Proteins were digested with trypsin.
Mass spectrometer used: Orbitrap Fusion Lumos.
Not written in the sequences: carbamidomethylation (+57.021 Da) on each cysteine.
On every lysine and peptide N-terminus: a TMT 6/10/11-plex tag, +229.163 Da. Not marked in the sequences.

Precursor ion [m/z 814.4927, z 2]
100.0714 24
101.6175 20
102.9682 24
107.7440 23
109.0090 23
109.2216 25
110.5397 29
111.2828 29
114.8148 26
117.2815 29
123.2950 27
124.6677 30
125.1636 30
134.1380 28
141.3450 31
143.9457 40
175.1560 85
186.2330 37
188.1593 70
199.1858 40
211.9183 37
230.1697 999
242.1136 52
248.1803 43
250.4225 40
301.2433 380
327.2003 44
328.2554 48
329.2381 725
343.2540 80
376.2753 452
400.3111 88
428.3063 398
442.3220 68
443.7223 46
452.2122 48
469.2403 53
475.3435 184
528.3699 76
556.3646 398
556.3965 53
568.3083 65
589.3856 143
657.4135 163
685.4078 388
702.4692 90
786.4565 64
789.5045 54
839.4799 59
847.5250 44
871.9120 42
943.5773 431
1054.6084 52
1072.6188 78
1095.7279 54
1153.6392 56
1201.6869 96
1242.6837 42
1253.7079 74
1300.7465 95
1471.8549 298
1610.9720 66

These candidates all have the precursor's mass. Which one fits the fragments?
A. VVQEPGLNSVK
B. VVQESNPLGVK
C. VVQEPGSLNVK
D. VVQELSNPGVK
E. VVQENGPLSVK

VVQEPGSLNVK, labeled C.

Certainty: confident
Interpreted peaks:
ion	m/z
tag ion	230.1697
internal-PGS	242.1136
a1	301.2433
internal-LNV	327.2003
b1	329.2381
y1	376.2753
a2	400.3111
b2	428.3063
internal-PGSLN	469.2403
y2	475.3435
a3	528.3699
b3	556.3646
internal-PGSLNV	568.3083
y3	589.3856
a4	657.4135
b4	685.4078
y4	702.4692
y5	789.5045
b6	839.4799
y7	943.5773
y8-H2O	1054.6084
y8	1072.6188
b9	1153.6392